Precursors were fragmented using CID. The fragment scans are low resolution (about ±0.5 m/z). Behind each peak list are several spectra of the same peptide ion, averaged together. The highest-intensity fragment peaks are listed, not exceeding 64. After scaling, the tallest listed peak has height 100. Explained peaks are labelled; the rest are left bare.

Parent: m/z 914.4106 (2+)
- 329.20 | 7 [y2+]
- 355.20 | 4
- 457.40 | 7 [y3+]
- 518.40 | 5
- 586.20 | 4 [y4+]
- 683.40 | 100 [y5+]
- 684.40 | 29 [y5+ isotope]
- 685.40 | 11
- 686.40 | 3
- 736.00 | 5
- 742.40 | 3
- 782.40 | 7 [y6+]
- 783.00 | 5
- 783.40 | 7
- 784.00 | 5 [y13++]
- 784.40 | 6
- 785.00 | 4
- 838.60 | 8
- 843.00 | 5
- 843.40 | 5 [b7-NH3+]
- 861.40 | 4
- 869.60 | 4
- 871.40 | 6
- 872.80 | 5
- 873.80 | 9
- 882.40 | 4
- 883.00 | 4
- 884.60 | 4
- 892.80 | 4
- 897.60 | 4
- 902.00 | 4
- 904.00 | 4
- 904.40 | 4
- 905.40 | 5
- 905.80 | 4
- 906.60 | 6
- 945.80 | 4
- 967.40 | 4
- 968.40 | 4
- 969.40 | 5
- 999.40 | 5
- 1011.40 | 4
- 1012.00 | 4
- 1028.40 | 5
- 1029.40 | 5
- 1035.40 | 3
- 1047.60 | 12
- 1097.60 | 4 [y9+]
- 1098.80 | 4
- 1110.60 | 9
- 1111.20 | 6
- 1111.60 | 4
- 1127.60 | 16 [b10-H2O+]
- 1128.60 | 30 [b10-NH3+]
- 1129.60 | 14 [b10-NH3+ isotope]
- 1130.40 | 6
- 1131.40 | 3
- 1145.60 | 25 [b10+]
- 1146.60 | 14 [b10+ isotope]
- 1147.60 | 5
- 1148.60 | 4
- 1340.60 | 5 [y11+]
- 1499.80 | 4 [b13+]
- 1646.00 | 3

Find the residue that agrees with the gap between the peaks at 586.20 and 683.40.
The gap comes to 97.20. The residue that fits is proline (P), residue mass 97.05.

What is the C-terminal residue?
M (methionine).

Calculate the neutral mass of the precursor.
By the relation M = (m/z − 1.00728) × 2, M is 1826.807 Da.

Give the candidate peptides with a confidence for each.
TC[+57.0215]LLNEEGEVPEKYM[+15.9949]
Match confidence: firm

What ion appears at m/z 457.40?
The identity of the m/z 457.40 peak is y3+: the last 3 residues (KYM), charge 1+.

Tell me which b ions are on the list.
b10 and b13.